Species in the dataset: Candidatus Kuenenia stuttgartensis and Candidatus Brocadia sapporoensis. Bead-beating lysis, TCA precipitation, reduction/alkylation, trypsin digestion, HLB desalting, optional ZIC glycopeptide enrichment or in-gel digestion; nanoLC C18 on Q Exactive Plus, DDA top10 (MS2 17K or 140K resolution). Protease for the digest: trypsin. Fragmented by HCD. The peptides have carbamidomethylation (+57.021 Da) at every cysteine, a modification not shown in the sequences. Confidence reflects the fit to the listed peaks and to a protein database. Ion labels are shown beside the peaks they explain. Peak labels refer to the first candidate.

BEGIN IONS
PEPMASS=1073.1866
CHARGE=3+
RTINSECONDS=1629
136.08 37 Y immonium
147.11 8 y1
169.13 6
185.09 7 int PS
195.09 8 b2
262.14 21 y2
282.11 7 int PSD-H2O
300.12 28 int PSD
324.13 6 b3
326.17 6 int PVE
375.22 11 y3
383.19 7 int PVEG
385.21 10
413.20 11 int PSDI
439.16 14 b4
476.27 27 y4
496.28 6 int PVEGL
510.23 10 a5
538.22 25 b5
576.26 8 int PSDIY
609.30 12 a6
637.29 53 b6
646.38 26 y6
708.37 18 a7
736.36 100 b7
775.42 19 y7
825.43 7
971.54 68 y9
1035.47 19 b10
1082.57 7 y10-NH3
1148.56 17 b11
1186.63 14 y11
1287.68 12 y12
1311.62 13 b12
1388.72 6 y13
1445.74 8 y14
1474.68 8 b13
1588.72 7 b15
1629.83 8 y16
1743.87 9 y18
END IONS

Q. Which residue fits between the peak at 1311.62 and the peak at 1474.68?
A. Peak-to-peak difference 163.06; matches tyrosine (Y), residue mass 163.06.

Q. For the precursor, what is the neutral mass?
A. Neutral mass: 3216.538 Da; formula: (m/z − 1.00728) × 3.

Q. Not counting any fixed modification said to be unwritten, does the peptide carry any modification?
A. None to report.

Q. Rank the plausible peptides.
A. HGEDVVVPSDIYYGGPSGTTSQPVEGLTLDK, probability 99%